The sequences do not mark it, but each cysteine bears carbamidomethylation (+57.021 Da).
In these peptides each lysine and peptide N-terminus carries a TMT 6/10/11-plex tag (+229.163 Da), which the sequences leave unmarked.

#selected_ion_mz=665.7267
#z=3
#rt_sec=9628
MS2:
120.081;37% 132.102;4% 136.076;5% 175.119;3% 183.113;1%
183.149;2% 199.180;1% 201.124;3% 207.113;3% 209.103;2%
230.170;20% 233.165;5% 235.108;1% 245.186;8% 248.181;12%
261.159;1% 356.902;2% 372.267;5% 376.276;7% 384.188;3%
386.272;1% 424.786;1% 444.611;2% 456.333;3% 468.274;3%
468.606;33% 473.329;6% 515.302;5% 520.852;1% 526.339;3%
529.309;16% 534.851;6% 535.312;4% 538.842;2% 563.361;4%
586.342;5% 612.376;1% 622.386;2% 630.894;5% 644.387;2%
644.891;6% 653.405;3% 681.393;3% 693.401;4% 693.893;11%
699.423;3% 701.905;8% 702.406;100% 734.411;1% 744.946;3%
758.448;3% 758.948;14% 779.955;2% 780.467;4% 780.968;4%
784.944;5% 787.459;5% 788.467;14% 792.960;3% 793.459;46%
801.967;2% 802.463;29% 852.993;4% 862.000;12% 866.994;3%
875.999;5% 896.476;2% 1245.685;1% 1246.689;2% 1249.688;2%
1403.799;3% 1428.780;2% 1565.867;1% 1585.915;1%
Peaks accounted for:
- 132.10: y1
- 245.19: y2
- 386.27: b1
- 372.27: b2++
- 534.85: b5++
- 563.36: b6++
- 644.89: b7++
- 1403.80: b8
- 702.41: b8++
- 758.95: b9++
- 802.46: b10++
- 876.00: b11++
- 526.34: b5-NH3++
- 693.40: b8-H2O++
- 693.89: b8-NH3++
- 1585.92: b10-H2O
- 793.46: b10-H2O++
- 866.99: b11-H2O++
- 183.11: int. IS-H2O
- 201.12: int. IS
- 207.11: int. SF-CO
- 233.17: int. FL-CO
- 235.11: int. SF
- 261.16: int. FL
- 120.08: immonium F
- 136.08: immonium Y
- 230.17: cleaved tag
Proposed sequence: RKPVEGYDISFLI
Confidence: 99%
Precursor mass error: -1.2 ppm
Share of listed intensity explained: 61%
Backbone bonds with an ion: 10 of 12
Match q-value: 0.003
Source protein: Actin-related protein 2/3 complex subunit 4 (ARPC4, P59998)
Position in protein: 106-118
Organism: Homo sapiens
Measured neutral mass: 1994.158 Da
Specificity: one end was not made by the enzyme

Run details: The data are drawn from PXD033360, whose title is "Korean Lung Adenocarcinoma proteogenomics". Sample source (organism): Homo sapiens. Digestion enzyme: trypsin. Data were collected with HCD fragmentation on Q Exactive.